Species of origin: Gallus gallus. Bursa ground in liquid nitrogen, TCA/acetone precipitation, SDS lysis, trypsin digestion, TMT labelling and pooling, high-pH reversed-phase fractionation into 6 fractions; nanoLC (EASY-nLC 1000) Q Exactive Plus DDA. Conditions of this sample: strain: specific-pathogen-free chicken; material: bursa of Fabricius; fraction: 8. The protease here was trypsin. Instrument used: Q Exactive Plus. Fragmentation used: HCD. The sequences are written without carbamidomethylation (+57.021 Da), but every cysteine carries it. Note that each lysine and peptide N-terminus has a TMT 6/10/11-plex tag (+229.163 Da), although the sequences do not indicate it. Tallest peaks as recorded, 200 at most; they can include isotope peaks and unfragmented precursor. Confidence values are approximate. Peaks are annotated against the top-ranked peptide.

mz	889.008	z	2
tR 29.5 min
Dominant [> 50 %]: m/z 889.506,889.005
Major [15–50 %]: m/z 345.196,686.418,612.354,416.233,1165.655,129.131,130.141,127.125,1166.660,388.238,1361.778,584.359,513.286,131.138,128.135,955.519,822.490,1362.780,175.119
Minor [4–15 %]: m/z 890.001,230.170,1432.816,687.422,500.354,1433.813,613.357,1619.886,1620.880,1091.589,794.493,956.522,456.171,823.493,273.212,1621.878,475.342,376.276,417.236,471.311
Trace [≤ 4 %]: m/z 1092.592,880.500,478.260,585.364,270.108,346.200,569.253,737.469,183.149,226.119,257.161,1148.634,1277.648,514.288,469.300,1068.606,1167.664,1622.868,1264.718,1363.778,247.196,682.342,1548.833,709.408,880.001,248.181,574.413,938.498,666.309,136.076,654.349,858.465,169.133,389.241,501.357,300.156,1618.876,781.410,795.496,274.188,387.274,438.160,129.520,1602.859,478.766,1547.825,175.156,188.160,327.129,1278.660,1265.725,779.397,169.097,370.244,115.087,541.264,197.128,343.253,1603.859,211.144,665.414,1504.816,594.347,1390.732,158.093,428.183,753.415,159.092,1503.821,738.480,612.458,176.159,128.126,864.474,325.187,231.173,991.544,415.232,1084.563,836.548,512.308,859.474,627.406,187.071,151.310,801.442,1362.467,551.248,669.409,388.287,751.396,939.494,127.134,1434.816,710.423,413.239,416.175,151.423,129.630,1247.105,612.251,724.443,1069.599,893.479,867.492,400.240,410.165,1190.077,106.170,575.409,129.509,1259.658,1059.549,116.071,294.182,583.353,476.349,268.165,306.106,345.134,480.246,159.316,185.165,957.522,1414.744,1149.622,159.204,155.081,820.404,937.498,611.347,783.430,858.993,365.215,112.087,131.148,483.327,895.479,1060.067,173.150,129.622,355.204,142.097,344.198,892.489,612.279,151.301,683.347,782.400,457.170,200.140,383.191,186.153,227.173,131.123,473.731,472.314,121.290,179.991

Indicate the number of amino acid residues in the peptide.
15 residues.

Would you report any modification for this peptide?
None.

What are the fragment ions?
175.119 -> y1 | 274.188 -> y2 | 387.274 -> y3 | 500.354 -> y4 | 686.418 -> y6 | 801.442 -> y7 | 858.465 -> y8 | 955.519 -> y9 | 478.260 -> y9(2+) | 1068.606 -> y10 | 1165.655 -> y11 | 1264.718 -> y12 | 1361.778 -> y13 | 1432.816 -> y14 | 345.196 -> b1 | 416.233 -> b2 | 513.286 -> b3 | 612.354 -> b4 | 709.408 -> b5 | 822.490 -> b6 | 1091.589 -> b9 | 1277.648 -> b11 | 1390.732 -> b12 | 1503.821 -> b13 | 158.093 -> y1-17 | 257.161 -> y2-17 | 370.244 -> y3-17 | 483.327 -> y4-17 | 783.430 -> y7-18 | 937.498 -> y9-18 | 938.498 -> y9-17 | 594.347 -> b4-18 | 1259.658 -> b11-18 | 388.238 -> a2 | 584.359 -> a4 | 794.493 -> a6 | 880.001 -> prec-18(2+) | 880.500 -> prec-17(2+) | 889.005 -> prec(2+) | 155.081 -> int(PG) | 169.097 -> int(AP) | 169.133 -> int(PV-28) | 183.149 -> int(PL-28) | 187.071 -> int(GE) | 197.128 -> int(PV) | 211.144 -> int(PL) | 227.173 -> int(LL) | 268.165 -> int(APV) | 270.108 -> int(PGD) | 294.182 -> int(PVP) | 300.156 -> int(GEL) | 327.129 -> int(PGDG) | 365.215 -> int(APVP) | 383.191 -> int(LPGD) | 413.239 -> int(GELL) | 456.171 -> int(PGDGE) | 480.246 -> int(PLPGD) | 569.253 -> int(PGDGEL) | 112.087 -> imm R-17 | 230.170 -> cleaved tag | 127.125 -> tag reporter | 127.134 -> tag reporter | 128.126 -> tag reporter | 128.135 -> tag reporter | 129.131 -> tag reporter | 130.141 -> tag reporter | 131.138 -> tag reporter | 131.148 -> tag reporter | 231.173 -> cleaved tag M+1 | 346.200 -> b1 M+1 | 389.241 -> a2 M+1 | 417.236 -> b2 M+1 | 457.170 -> int(PGDGE) M+1 | 478.766 -> y9(2+) M+1 | 501.357 -> y4 M+1 | 514.288 -> b3 M+1 | 585.364 -> a4 M+1 | 613.357 -> b4 M+1 | 687.422 -> y6 M+1 | 795.496 -> a6 M+1 | 823.493 -> b6 M+1 | 859.474 -> y8 M+1 | 889.506 -> prec(2+) M+1 | 890.001 -> prec(2+) M+2 | 939.494 -> y9-17 M+1 | 956.522 -> y9 M+1 | 957.522 -> y9 M+2 | 1092.592 -> b9 M+1 | 1166.660 -> y11 M+1 | 1167.664 -> y11 M+2 | 1265.725 -> y12 M+1 | 1278.660 -> b11 M+1 | 1362.780 -> y13 M+1 | 1363.778 -> y13 M+2 | 1433.813 -> y14 M+1 | 1434.816 -> y14 M+2 | 1504.816 -> b13 M+1

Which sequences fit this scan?
DAPVPLPGDGELLVR
Certainty: 99%
Competing matches: -